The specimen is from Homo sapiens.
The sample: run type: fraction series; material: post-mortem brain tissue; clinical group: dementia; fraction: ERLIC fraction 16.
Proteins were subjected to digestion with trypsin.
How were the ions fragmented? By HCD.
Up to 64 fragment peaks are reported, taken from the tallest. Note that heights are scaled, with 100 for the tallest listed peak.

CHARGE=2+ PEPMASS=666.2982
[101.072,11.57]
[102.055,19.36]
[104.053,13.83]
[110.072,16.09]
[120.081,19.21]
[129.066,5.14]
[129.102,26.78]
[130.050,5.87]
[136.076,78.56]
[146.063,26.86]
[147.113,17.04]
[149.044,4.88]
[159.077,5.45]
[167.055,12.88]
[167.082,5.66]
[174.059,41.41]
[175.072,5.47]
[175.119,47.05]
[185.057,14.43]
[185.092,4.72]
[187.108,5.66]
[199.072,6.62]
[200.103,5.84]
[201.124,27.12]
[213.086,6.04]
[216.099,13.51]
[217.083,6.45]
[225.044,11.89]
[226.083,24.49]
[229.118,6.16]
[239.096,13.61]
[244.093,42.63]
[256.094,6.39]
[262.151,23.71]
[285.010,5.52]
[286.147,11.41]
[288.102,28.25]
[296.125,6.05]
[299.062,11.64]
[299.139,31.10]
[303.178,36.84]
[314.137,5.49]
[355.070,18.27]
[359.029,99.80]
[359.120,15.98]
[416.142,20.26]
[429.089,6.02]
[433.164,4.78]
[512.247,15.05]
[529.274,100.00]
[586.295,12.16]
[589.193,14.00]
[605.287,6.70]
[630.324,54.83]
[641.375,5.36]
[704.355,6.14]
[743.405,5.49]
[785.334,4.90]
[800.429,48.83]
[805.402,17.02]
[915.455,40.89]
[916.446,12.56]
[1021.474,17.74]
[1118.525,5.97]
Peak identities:
ion	m/z
y1 +R	175.119
y2 +Q	303.178
y4 +PE	529.274
y5 +T	630.324
y6 +L	743.405
y7 +G	800.429
y8 +D	915.455
b1 +[Acetyl]-M	174.059
b2 +N	288.102
b5 +EDG	589.193
y4-NH3	512.247
a1	146.063
int(NED)	359.120
int(NEDG)	416.142
imm(Q)	101.072
imm(E)	102.055
imm(M)	104.053
First choice: [Acetyl]-MNEDGLTPEQR, probability 99%
Modifications: acetylation on the N-terminus | Share of listed intensity explained: 43% | Protein's organism: Homo sapiens | Order not shown by the fragments: P8-E9